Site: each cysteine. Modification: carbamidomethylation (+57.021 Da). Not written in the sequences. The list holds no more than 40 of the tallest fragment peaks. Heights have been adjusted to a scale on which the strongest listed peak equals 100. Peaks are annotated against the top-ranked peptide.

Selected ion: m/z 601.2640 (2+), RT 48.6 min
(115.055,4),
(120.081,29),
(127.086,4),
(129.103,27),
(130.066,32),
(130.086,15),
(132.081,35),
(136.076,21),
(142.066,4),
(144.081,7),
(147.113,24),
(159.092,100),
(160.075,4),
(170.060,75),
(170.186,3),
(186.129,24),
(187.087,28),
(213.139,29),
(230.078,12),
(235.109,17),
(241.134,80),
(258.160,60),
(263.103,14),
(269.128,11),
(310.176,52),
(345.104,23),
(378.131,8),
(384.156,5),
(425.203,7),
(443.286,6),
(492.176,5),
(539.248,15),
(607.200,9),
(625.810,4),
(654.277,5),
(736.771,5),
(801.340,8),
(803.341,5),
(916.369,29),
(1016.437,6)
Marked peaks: y1 +K (147.113), y2 +Y (310.176), y3 +D (425.203), y4 +N (539.248), y5 +D (654.277), y6 +F (801.340), y7 +D (916.369), y1-H2O (129.103), y1-NH3 (130.086), a2 (258.160), int DN (230.078), int DF-CO (235.109), int DF (263.103), int DND (345.104), int DFD (378.131), int DFDN (492.176), Imm-F (120.081), Imm-Y (136.076), Imm-W (159.092)
Leading candidate: WVDFDNDYK
Reliability: 0.99
Close rivals: -
Calculated mass: 1200.5088 Da
Matched intensity: 55%
Bond coverage: 7 of 8
Measured neutral mass: 1200.513 Da
Residues the ladder does not order: W1-V2

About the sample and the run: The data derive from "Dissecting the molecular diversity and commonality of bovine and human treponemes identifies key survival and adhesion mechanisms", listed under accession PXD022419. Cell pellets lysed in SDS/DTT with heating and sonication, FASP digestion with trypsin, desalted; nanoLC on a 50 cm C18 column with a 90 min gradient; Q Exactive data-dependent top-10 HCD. The sample: material: cell pellet. Digestion of the proteins employed trypsin. The measurements were made on Q Exactive.